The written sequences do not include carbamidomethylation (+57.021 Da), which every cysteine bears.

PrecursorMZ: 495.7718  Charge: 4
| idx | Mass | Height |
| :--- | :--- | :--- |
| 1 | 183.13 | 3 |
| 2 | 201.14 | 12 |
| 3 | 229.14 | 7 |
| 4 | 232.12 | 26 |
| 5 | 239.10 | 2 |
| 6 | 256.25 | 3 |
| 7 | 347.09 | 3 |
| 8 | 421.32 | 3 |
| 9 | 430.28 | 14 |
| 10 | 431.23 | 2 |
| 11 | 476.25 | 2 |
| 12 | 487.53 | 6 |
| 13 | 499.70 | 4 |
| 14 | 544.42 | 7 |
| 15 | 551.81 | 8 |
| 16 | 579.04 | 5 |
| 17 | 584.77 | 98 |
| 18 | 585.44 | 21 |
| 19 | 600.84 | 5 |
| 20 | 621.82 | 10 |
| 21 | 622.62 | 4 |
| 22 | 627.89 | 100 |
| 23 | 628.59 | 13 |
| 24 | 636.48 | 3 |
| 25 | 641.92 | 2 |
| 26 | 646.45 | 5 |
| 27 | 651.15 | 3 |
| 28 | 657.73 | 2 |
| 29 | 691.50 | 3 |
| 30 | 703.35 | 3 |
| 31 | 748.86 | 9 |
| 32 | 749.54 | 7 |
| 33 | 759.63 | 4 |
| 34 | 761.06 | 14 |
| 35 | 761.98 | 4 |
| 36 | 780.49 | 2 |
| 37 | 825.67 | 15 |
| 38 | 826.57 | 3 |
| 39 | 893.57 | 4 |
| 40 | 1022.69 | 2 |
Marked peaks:
ion	m/z
y16+++	627.89
y15+++	584.77
y2	232.12
y7++	430.28
a2	201.14
y16-H2O+++	621.82
y13++	748.86
b2	229.14
y9++	544.42
y10++	600.84
b8	893.57
y11++	636.48
y3	347.09
b7	780.49
Sequences that fit:
1) VEVRPQALLDQLRDDGR (99%)
Formula: C83H142N28O28 | Matched intensity: 68% | Backbone bonds with an ion: 9 of 16

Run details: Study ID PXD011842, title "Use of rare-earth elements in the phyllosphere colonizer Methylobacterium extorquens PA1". Species of origin: Methylorubrum extorquens PA1. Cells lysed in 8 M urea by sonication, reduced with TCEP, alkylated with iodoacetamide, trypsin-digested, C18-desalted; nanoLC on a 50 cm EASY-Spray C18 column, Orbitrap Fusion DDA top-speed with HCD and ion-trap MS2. The proteins had been digested by trypsin. These are HCD spectra acquired on Orbitrap Fusion. MS2 resolution: low (0.5 m/z tolerance).